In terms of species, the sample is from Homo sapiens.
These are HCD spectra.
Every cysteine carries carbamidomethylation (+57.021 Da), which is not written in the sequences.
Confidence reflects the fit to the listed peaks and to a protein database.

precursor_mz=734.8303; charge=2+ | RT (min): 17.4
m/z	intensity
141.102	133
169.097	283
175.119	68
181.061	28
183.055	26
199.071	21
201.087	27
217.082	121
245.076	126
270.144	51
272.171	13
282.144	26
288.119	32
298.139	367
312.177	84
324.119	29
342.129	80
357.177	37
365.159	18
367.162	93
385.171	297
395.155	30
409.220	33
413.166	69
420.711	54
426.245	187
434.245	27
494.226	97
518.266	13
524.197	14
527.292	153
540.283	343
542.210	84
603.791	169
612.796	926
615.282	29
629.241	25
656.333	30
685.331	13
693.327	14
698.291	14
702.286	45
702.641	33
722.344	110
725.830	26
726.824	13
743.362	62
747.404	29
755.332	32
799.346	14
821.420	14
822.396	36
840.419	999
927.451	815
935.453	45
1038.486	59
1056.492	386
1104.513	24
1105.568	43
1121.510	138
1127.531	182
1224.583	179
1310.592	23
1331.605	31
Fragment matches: 141.10 [int(PA-28)] | 169.10 [int(PA)] | 175.12 [y1] | 201.09 [int(AE)] | 217.08 [a2] | 245.08 [b2] | 272.17 [y2] | 288.12 [int(AES)] | 298.14 [int(EPA)] | 324.12 [b3-18] | 342.13 [b3] | 385.17 [a4] | 395.16 [b4-18] | 409.22 [y4-17] | 413.17 [b4] | 420.71 [y8^2+] | 426.25 [y4] | 524.20 [b5-18] | 527.29 [y5] | 542.21 [b5] | 603.79 [y12-18^2+] | 612.80 [y12^2+] | 629.24 [b6] | 656.33 [y6] | 725.83 [precursor-18^2+] | 743.36 [y7] | 840.42 [y8] | 927.45 [y9] | 1038.49 [y10-18] | 1056.49 [y10] | 1127.53 [y11] | 1224.58 [y12]
Best hit: DEPAESPSETPGPR
ID confidence: high, 99%
Error: -1.2 ppm; Share of listed intensity explained: 79%; Backbone bonds with an ion: 11 of 13; Protein match: Opioid growth factor receptor (OGFR, Q9NZT2); Order taken from the database: D1-E2, P11-G12